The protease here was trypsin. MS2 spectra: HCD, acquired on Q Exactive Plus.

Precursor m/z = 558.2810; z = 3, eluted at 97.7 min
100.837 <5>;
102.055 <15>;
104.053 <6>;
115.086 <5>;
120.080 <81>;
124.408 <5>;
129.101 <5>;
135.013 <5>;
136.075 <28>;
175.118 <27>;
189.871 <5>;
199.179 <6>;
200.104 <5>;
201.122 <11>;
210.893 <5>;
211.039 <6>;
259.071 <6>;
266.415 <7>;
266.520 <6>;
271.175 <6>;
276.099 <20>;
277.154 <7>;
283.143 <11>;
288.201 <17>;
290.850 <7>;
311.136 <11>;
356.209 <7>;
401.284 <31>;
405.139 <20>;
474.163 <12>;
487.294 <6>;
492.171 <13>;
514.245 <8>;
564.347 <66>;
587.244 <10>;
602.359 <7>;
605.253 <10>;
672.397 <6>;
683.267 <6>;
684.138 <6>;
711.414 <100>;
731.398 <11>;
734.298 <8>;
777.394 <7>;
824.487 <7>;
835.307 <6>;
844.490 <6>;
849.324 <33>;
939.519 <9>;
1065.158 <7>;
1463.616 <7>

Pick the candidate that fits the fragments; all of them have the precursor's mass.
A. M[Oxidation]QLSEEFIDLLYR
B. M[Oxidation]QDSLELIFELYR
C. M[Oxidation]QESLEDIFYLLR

C = M[Oxidation]QESLEDIFYLLR. Number of matched b and y ions: 6 for A, 2 for B and 14 for C.

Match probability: 99%
Identified fragments: 175.118 y1, 288.201 y2, 401.284 y3, 564.347 y4, 711.414 y5, 356.209 y5^2, 824.487 y6, 939.519 y7, 276.099 b2, 405.139 b3, 492.171 b4, 605.253 b5, 734.298 b6, 849.324 b7, 271.175 y2-NH3, 259.071 b2-NH3, 474.163 b4-H2O, 587.244 b5-H2O, 201.122 SL internal, 277.154 YL internal, 283.143 FY-CO internal, 311.136 FY internal, 102.055 imm E, 104.053 imm M, 120.080 imm F, 136.075 imm Y